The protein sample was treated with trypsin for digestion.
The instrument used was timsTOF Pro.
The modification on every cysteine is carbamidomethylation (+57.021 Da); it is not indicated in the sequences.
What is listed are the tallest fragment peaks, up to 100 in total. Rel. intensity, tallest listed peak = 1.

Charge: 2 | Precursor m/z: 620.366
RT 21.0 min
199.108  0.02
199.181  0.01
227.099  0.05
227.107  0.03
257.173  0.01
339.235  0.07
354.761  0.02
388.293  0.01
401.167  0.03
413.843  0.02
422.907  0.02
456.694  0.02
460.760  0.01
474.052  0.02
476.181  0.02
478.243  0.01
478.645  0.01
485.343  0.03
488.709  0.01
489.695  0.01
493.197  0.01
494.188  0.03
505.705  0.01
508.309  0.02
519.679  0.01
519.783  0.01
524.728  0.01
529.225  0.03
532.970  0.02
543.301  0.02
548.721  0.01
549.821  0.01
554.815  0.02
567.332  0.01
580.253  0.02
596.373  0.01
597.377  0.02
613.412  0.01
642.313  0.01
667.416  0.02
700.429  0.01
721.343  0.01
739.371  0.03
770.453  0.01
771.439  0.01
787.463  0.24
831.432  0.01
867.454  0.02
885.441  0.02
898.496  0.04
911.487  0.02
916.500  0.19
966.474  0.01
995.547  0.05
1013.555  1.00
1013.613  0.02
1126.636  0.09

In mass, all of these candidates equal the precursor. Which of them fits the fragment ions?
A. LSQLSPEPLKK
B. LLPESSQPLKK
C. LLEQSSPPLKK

B fits best. Compare the matched b and y ions: 3 for A, 7 for B and 4 for C.

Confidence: 99%
Labelled peaks: int PE-CO = 199.11, a2 = 199.18, int PE = 227.10, int PLK = 339.24, y3 = 388.29, int PESS = 401.17, y4 = 485.34, int PESSQ = 529.23, y10-H2O(2+) = 554.82, y5-NH3 = 596.37, y6 = 700.43, y7 = 787.46, y8-H2O = 898.50, y8 = 916.50, y9-H2O = 995.55, y9 = 1013.56, y10 = 1126.64